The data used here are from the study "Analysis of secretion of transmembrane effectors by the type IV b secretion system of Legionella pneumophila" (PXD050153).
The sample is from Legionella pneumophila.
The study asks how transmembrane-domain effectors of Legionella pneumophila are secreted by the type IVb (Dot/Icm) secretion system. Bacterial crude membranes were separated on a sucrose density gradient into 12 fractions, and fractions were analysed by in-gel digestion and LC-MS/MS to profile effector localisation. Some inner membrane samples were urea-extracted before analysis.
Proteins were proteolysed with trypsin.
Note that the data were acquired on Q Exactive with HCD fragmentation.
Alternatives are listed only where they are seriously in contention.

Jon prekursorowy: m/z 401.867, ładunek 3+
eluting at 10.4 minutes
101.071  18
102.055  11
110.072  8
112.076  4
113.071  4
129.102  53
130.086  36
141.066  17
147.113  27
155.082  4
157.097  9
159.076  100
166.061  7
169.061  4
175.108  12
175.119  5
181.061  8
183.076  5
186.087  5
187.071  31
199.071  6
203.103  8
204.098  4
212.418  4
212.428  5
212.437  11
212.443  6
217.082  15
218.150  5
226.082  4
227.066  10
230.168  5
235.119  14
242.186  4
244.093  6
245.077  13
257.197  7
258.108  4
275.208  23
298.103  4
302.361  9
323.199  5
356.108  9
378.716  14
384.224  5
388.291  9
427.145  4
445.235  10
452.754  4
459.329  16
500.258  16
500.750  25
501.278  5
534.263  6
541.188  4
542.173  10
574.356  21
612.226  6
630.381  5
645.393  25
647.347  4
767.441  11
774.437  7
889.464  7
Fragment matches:
| m/z | ion |
|---|---|
| 147.113 | y1 |
| 275.208 | y2 |
| 388.291 | y3 |
| 459.329 | y4 |
| 230.168 | y4 2+ |
| 574.356 | y5 |
| 645.393 | y6 |
| 323.199 | y6 2+ |
| 774.437 | y7 |
| 889.464 | y8 |
| 445.235 | y8 2+ |
| 187.071 | b2 |
| 129.102 | y1-H2O |
| 130.086 | y1-NH3 |
| 257.197 | y2-H2O |
| 378.716 | y7-H2O 2+ |
| 500.258 | y9-H2O 2+ |
| 500.750 | y9-NH3 2+ |
| 169.061 | b2-H2O |
| 298.103 | b3-NH3 |
| 541.188 | b5-H2O |
| 542.173 | b5-NH3 |
| 612.226 | b6-H2O |
| 159.076 | a2 |
| 217.082 | internal-DE-CO |
| 227.066 | internal-DE-H2O |
| 242.186 | internal-IK |
| 244.093 | internal-QD |
| 245.077 | internal-DE |
| 258.108 | internal-ADA |
| 101.071 | imm(Q) |
| 102.055 | imm(E) |
Best hit: DAQDEADAIKK
Confidence in the match: 0.99
PTMs: none | Theoretical neutral mass: 1202.5779 Da | Bond coverage: 9 of 10 | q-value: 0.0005 | Observed mass: 1202.579 Da | Order not shown by the fragments: D1-A2